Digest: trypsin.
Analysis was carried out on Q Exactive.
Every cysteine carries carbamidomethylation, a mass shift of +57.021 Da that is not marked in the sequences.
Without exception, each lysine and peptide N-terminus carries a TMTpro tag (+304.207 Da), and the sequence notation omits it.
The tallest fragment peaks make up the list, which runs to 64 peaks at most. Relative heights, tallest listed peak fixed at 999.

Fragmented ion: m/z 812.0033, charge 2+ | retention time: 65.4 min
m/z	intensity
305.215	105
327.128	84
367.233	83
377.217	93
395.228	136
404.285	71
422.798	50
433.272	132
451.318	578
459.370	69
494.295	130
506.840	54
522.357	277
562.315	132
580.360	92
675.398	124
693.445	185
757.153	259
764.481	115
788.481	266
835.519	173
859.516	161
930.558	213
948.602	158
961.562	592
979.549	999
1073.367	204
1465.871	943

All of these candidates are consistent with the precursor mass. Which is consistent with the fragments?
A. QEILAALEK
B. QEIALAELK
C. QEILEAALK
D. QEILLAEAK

QEILAALEK, candidate A.

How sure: near certain
Marked peaks: {"451.318": "y(1)", "580.360": "y(2)", "693.445": "y(3)", "764.481": "y(4)", "835.519": "y(5)", "948.602": "y(6)", "433.272": "b(1)", "562.315": "b(2)", "675.398": "b(3)", "788.481": "b(4)", "859.516": "b(5)", "930.558": "b(6)", "305.215": "intact tag"}